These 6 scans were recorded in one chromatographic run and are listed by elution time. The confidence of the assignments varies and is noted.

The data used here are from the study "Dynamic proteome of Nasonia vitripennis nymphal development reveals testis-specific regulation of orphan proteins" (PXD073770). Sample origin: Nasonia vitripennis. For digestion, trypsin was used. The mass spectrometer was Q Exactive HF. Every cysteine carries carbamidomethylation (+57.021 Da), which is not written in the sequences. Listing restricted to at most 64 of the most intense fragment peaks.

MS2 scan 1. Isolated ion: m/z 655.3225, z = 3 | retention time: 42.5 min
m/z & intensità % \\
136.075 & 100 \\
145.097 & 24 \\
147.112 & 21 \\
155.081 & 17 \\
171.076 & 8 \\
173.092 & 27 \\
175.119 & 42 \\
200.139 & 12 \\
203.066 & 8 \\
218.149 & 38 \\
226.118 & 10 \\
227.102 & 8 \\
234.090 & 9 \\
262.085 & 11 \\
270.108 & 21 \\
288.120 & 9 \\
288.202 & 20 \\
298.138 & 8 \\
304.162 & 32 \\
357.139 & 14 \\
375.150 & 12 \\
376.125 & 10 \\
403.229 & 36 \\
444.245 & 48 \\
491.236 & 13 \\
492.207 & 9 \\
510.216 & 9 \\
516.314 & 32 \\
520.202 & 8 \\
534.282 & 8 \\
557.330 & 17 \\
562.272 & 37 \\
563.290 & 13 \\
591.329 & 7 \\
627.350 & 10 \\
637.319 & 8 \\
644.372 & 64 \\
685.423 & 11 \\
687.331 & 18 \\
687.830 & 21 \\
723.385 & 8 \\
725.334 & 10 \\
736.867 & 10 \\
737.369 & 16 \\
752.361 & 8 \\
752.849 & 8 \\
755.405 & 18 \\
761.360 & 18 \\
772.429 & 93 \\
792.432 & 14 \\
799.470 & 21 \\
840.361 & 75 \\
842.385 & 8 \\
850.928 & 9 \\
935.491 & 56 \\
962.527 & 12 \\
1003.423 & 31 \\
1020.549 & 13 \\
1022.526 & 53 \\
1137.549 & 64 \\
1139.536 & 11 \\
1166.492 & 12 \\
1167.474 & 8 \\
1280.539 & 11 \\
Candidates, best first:
1. CTNLVTNDNHFAQVTAR selected as M+3 (low)
Interpreted peaks:
| m/z | ion |
|---|---|
| 175.12 | y1 |
| 234.09 | a2 |
| 262.09 | b2 |
| 376.13 | b3 |
| 627.35 | y6-H2O |
| 687.33 | y12++ |
| 687.83 | y12++ 13C |
| 736.87 | y13++ |
| 737.37 | y13++ 13C |
| 792.43 | y7 |

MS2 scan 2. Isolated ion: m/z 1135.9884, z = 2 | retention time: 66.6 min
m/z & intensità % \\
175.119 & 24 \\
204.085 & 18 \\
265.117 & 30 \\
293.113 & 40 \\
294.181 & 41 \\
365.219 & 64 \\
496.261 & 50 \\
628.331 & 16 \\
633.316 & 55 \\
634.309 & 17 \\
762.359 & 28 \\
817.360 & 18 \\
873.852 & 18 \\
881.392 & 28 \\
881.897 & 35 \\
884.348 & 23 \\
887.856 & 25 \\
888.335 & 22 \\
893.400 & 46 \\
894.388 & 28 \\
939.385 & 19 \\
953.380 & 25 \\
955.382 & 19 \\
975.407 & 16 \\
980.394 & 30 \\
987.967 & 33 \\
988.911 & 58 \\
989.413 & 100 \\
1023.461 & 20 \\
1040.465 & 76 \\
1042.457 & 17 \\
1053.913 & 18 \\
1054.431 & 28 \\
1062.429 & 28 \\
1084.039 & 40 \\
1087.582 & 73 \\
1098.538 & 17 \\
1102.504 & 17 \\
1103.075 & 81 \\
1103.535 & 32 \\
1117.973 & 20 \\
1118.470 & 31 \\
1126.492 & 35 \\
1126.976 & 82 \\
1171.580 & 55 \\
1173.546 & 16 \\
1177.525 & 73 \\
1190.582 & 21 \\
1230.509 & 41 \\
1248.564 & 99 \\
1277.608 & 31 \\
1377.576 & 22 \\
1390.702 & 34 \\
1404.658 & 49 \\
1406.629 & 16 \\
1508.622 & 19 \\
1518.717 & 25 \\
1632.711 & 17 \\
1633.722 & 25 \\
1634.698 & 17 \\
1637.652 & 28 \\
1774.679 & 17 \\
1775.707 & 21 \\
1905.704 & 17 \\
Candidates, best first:
1. YETDENNGVAHFMEHMAFK selected as M+1 (high)
Elemental formula: C99H140N26O32S2
Order not shown by the fragments: Y1-E2, T3-D4, G8-V9
Interpreted peaks:
| m/z | ion |
|---|---|
| 265.12 | a2 |
| 293.11 | b2 |
| 294.18 | y2 |
| 365.22 | y3 |
| 496.26 | y4 |
| 633.32 | y5 |
| 762.36 | y6 |
| 881.39 | y15++ |
| 881.90 | y15++ 13C |
| 887.86 | b15++ |
| 893.40 | y7 |
| 953.38 | b16++ |
| 980.39 | b17-NH3++ |
| 988.91 | b17++ |
| 989.41 | b17++ 13C |
| 1040.47 | y8 |
| 1053.91 | b18-NH3++ |
| 1062.43 | b18++ |
| 1126.49 | prec-H2O++ |
| 1126.98 | prec-NH3++ |
| 1177.53 | y9 |
| 1230.51 | b11 |
| 1248.56 | y10 |
| 1377.58 | b12 |
| 1404.66 | y12 |
| 1508.62 | b13 |
| 1518.72 | y13 |
| 1632.71 | y14 |
| 1633.72 | y14 13C |
| 1637.65 | b14 |
| 1774.68 | b15 |

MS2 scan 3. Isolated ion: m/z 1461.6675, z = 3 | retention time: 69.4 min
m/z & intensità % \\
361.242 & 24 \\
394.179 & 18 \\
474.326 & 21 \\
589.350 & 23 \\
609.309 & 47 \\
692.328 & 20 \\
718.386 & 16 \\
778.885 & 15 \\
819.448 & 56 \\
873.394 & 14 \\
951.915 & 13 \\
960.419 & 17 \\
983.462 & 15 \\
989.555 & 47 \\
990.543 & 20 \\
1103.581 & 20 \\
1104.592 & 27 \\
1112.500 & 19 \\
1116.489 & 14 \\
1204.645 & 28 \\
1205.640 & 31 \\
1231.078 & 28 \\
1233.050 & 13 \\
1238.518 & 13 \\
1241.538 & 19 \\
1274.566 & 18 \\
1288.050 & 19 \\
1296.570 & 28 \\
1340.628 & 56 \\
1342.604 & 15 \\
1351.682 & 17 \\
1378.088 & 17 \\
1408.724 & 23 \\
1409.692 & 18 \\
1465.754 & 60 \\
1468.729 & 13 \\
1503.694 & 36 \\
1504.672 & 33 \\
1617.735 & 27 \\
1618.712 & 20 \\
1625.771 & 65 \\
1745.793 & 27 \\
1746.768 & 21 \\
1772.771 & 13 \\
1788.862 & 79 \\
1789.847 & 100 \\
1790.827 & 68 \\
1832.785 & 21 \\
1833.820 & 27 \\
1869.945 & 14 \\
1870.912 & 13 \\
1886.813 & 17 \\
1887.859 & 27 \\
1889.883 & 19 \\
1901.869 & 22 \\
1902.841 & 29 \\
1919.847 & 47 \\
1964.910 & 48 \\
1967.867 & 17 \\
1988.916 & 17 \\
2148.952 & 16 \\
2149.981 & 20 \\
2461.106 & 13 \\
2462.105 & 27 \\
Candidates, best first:
1. HAANSKPNYEEVYNQSSPTNCTVYCGGFTNGITEDLITK selected as M+3 (high)
Elemental formula: C187H283N51O67S2
Order not shown by the fragments: H1-N4, S5-K6, P7-Y9, P18-N20, T22-V23, G31-I32, I37-K39
Interpreted peaks:
| m/z | ion |
|---|---|
| 361.24 | y3 |
| 394.18 | b4 |
| 474.33 | y4 |
| 589.35 | y5 |
| 609.31 | b6 |
| 718.39 | y6 |
| 819.45 | y7 |
| 873.39 | b15++ |
| 951.92 | b17-NH3++ |
| 960.42 | b17++ |
| 983.46 | b9 |
| 989.56 | y9 |
| 1103.58 | y10 |
| 1104.59 | y10 13C |
| 1112.50 | b10 |
| 1116.49 | b20++ |
| 1204.65 | y11 |
| 1205.64 | y11 13C |
| 1231.08 | y22++ |
| 1238.52 | b22-NH3++ |
| 1241.54 | b11 |
| 1274.57 | y23++ |
| 1288.05 | b23-NH3++ |
| 1296.57 | b23++ |
| 1340.63 | b12 |
| 1351.68 | y12 |
| 1378.09 | b24++ |
| 1408.72 | y13 |
| 1465.75 | y14 |
| 1503.69 | b13 |
| 1617.74 | b14 |
| 1625.77 | y15 |
| 1745.79 | b15 |
| 1772.77 | b32-NH3++ |
| 1788.86 | y16 |
| 1832.79 | b16 |
| 1870.91 | y17-NH3 |
| 1901.87 | b17-H2O |
| 1902.84 | b17-NH3 |
| 1919.85 | b17 |
| 1988.92 | y18 |
| 2148.95 | y19 |
| 2461.11 | y22 |
| 2462.11 | y22 13C |

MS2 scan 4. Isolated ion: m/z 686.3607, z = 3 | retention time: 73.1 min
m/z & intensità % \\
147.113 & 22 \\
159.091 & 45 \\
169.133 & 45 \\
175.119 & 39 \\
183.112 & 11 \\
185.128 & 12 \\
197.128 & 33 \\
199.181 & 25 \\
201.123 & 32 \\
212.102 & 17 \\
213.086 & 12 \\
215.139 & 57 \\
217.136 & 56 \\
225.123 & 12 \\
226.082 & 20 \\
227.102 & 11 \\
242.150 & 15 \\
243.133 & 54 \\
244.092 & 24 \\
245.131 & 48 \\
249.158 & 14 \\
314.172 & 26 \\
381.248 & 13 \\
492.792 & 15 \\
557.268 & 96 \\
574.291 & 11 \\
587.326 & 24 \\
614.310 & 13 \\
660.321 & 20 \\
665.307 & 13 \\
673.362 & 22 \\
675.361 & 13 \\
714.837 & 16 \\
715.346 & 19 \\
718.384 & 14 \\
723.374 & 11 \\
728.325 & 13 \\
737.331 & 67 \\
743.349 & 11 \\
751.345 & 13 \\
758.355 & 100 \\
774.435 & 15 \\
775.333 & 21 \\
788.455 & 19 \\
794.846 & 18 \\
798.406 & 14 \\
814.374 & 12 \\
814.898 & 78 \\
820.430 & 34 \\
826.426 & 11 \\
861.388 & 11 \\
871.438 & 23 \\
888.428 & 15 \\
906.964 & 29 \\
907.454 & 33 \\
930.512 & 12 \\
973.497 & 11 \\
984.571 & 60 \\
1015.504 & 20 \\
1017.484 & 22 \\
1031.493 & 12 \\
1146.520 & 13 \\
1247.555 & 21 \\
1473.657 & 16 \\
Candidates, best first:
1. ELALLSVTDPEREYTYR selected as M+2 (fairly high)
Elemental formula: C91H143N23O31
Order not shown by the fragments: E1-L2, T8-D9, P10-Y16
Interpreted peaks:
| m/z | ion |
|---|---|
| 175.12 | y1 |
| 215.14 | a2 |
| 225.12 | b2-H2O |
| 243.13 | b2 |
| 314.17 | b3 |
| 557.27 | y8++ |
| 665.31 | y10++ |
| 714.84 | y11++ |
| 715.35 | y11++ 13C |
| 758.36 | y12++ |
| 814.90 | y13++ |
| 871.44 | y14++ |
| 906.96 | y15++ |

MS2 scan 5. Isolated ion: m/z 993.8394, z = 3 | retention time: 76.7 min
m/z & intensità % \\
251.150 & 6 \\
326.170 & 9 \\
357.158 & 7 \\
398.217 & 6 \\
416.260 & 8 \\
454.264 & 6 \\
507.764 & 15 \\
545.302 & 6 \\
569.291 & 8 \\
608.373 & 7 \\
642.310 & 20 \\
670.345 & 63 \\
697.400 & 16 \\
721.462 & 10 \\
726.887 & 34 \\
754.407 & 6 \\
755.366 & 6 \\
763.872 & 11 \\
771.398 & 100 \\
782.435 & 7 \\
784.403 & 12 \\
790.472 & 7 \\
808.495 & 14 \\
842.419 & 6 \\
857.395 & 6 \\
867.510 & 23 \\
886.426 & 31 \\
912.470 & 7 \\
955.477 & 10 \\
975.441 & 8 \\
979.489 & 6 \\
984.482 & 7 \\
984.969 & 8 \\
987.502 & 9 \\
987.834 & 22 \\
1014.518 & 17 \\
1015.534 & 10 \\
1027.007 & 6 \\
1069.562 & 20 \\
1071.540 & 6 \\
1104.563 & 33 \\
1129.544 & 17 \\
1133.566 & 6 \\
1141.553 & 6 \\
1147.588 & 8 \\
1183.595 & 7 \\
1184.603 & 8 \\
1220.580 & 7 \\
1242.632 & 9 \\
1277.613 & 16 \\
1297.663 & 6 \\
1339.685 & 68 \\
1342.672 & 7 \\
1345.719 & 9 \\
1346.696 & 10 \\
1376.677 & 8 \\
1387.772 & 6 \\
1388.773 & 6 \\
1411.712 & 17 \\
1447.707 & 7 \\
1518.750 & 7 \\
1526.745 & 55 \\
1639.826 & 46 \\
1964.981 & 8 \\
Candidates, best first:
1. LRDALQGISDNLDDLPLDKDPEEQLR selected as M+1 (high)
Elemental formula: C126H208N36O47
Order not shown by the fragments: L1-D3, A4-Q6, G7-I8, S9-D10, L12-D13, P21-E22, Q24-R26
Interpreted peaks:
| m/z | ion |
|---|---|
| 326.17 | internal-DLP |
| 416.26 | y3 |
| 454.26 | internal-PLDK |
| 507.76 | y8++ |
| 545.30 | y4 |
| 569.29 | internal-PLDKD |
| 670.35 | y11++ |
| 697.40 | b6 |
| 726.89 | y12++ |
| 755.37 | b14-NH3++ |
| 763.87 | b14++ |
| 771.40 | y6 |
| 784.40 | y13++ |
| 867.51 | b8 |
| 886.43 | y7 |
| 955.48 | y16++ |
| 987.50 | prec-H2O+++ |
| 987.83 | prec-NH3+++ |
| 1014.52 | y8 |
| 1069.56 | b10 |
| 1104.56 | b20++ |
| 1129.54 | y9 |
| 1141.55 | y20++ |
| 1183.60 | b11 |
| 1184.60 | b11 13C |
| 1242.63 | y10 |
| 1297.66 | y23++ |
| 1339.69 | y11 |
| 1411.71 | b13 |
| 1526.75 | b14 |
| 1639.83 | b15 |
| 1964.98 | b18 |

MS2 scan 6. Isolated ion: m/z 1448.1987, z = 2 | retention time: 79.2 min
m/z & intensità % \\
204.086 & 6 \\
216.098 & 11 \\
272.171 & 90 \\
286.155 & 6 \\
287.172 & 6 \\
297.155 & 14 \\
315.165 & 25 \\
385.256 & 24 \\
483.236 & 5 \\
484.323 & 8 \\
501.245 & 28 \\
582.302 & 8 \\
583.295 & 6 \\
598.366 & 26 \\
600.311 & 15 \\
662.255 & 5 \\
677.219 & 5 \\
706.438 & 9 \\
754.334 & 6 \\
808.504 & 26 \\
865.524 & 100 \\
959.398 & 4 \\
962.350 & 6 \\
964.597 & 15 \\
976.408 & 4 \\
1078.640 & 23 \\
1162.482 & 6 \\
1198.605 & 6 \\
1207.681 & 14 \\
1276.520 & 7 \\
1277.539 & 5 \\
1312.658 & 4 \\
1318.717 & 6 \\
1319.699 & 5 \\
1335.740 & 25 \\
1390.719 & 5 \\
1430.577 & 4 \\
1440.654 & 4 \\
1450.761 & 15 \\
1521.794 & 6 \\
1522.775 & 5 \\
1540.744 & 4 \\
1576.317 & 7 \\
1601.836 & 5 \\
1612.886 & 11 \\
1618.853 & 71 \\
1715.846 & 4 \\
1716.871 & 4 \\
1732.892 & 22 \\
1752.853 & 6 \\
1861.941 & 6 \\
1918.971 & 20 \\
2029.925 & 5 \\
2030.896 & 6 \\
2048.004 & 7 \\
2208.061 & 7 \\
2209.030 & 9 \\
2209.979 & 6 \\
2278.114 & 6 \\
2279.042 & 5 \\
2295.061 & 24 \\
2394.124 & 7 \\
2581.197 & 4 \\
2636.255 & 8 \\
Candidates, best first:
1. NTVWVSCEGENPADQENVGPINVIPR selected as M+1 (high)
Elemental formula: C123H192N36O43S
Order not shown by the fragments: N1-T2, S6-C7, P20-I21, P25-R26
Interpreted peaks:
| m/z | ion |
|---|---|
| 216.10 | b2 |
| 272.17 | y2 |
| 286.16 | internal-VW |
| 287.17 | a3 |
| 297.16 | b3-H2O |
| 315.17 | b3 |
| 385.26 | y3 |
| 483.24 | b4-H2O |
| 484.32 | y4 |
| 501.25 | b4 |
| 582.30 | b5-H2O |
| 598.37 | y5 |
| 600.31 | b5 |
| 808.50 | y7 |
| 865.52 | y8 |
| 959.40 | b8-NH3 |
| 964.60 | y9 |
| 976.41 | b8 |
| 1078.64 | y10 |
| 1162.48 | b10 |
| 1207.68 | y11 |
| 1276.52 | b11 |
| 1318.72 | y12-NH3 |
| 1335.74 | y12 |
| 1450.76 | y13 |
| 1521.79 | y14 |
| 1601.84 | y15-NH3 |
| 1618.85 | y15 |
| 1732.89 | y16 |
| 1861.94 | y17 |
| 1918.97 | y18 |
| 2048.00 | y19 |
| 2295.06 | y21 |
| 2394.12 | y22 |